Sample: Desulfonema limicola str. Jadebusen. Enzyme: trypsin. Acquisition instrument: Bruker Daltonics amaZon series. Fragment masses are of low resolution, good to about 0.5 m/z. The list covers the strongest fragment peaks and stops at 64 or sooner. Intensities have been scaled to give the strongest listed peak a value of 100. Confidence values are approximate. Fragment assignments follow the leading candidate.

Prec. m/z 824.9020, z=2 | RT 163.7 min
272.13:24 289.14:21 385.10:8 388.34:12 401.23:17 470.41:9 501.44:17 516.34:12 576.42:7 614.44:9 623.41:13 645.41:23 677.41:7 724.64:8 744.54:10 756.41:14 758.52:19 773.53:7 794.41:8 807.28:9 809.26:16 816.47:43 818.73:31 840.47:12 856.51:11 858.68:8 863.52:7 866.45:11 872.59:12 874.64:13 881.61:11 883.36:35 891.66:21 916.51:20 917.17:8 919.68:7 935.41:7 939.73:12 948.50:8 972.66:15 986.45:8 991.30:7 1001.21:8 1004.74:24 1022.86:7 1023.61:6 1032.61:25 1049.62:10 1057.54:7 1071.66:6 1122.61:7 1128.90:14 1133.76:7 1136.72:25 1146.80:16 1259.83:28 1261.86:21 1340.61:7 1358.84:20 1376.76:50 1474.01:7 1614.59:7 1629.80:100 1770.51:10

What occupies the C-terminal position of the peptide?
Arginine [R].

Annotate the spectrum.
y2	272.13
y3	401.23
y4	516.34
y5	645.41
y6	758.52
y8	972.66
y9	1071.66
b6	677.41
b8	891.66
b9	1004.74
b10	1133.76
y7-NH3	840.47
a8	863.52

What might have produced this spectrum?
{"SLFVMVDVIEDEPR": "very strong"}

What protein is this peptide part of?
Uncharacterized protein (dnl_04370, A0A975B3P2), residues 64 to 77.

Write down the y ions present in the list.
y2, y3, y4, y5, y6, y8 and y9.

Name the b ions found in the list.
b6, b8, b9 and b10.

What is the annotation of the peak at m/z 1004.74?
The ion at m/z 1004.74 is b9, corresponding to the first 9 residues (SLFVMVDVI), charge 1+.